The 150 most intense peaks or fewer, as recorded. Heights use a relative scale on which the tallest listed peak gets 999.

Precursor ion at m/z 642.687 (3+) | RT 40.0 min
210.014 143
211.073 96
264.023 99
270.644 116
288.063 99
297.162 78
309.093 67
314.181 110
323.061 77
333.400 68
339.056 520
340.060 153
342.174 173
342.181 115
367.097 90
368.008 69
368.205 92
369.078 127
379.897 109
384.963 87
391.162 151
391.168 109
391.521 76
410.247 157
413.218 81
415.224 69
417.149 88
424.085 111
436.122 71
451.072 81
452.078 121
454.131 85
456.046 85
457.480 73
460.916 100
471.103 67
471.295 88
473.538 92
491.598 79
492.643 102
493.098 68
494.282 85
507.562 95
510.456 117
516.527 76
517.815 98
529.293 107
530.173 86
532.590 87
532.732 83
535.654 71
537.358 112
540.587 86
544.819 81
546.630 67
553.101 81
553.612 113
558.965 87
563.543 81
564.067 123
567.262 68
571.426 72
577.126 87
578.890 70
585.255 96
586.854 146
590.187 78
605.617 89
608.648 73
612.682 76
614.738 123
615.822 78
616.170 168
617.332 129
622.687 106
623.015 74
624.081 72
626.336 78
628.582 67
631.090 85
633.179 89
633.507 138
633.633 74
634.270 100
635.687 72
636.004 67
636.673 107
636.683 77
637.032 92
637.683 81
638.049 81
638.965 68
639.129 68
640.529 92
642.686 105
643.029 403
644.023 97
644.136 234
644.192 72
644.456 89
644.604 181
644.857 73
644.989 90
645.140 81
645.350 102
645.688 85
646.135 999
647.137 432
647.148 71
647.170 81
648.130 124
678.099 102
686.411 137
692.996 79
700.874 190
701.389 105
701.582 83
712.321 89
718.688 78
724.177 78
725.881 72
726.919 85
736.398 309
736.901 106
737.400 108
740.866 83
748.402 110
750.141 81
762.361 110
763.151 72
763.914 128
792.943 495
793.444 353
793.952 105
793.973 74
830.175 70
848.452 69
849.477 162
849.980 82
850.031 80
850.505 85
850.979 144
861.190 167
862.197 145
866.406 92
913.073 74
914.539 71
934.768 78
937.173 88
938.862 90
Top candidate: NNLLAGLRGEAMPSELKL, probability 0.90
Molecular formula: C83H144N24O26S | Theoretical neutral mass: 1925.0404 Da | Protein match: Glyoxylate reductase/hydroxypyruvate reductase (Grhpr, Q91Z53) | Residues: 311-328 | Measured neutral mass: 1925.039 Da | Order not shown by the fragments: G6-L7, R8-M12, P13-L18
Identified fragments: 314.181 a3, 342.174 b3, 615.822 y11^2, 636.683 prec-H2O^3, 642.686 prec^3, 686.411 y6, 700.874 y13^2, 736.398 y14^2, 736.901 y14^2 iso1, 737.400 y14^2 iso2, 792.943 y15^2, 793.444 y15^2 iso1, 793.952 y15^2 iso2, 849.477 y16^2, 849.980 y16^2 iso1

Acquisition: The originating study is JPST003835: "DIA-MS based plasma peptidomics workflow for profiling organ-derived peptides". The sample analysed here came from Mus musculus. Recorded for this sample: material: kidney; extract: endogenous peptide extract. The workflow contained no protease digestion step. The mass spectrometer was timsTOF HT.